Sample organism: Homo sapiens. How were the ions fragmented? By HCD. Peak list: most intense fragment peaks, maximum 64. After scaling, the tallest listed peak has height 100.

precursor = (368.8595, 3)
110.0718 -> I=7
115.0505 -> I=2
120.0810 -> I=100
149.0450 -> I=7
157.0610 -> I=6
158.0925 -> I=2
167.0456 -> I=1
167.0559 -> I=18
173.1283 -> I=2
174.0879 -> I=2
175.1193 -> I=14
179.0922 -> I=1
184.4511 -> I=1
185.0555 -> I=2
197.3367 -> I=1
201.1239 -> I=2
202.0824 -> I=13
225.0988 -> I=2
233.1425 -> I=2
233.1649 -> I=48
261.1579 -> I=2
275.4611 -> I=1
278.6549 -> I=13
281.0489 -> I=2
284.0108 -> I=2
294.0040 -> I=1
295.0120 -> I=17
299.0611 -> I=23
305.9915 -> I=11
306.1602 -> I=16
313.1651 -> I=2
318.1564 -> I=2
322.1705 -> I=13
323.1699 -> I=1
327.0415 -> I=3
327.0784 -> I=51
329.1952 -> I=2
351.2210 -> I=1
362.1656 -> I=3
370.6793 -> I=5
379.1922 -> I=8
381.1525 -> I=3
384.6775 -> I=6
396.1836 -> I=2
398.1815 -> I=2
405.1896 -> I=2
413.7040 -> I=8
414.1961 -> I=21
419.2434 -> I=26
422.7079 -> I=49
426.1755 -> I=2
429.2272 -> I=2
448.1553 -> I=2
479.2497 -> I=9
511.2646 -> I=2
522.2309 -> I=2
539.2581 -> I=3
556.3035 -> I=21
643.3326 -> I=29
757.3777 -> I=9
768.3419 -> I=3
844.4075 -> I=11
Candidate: FISNSHLMR
Confidence: confident, 99%
Close rivals: none close
Modifications: none
Chemical formula: C48H77N15O13S
Error: +1.9 ppm
Bond coverage: 8 of 8
Source protein: Zinc finger protein 35 (ZNF35, P13682)
Position in protein: 511-519
Observed mass: 1103.557 Da
Order not fixed by the main ion series: none
Fragment ions: 110.07 -> immonium H, 120.08 -> immonium F, 158.09 -> y1-17, 173.13 -> IS-28 internal, 174.09 -> SN-28 internal, 175.12 -> y1, 201.12 -> IS internal, 202.08 -> SN internal, 225.10 -> SH internal, 233.16 -> a2, 261.16 -> b2, 278.65 -> y4^2+, 306.16 -> y2, 313.17 -> y5-18^2+, 322.17 -> y5^2+, 370.68 -> y6-17^2+, 379.19 -> y6^2+, 413.70 -> y7-18^2+, 414.20 -> y7-17^2+, 419.24 -> y3, 422.71 -> y7^2+, 426.18 -> SNSH internal, 479.25 -> y8^2+, 556.30 -> y4, 643.33 -> y5, 757.38 -> y6, 844.41 -> y7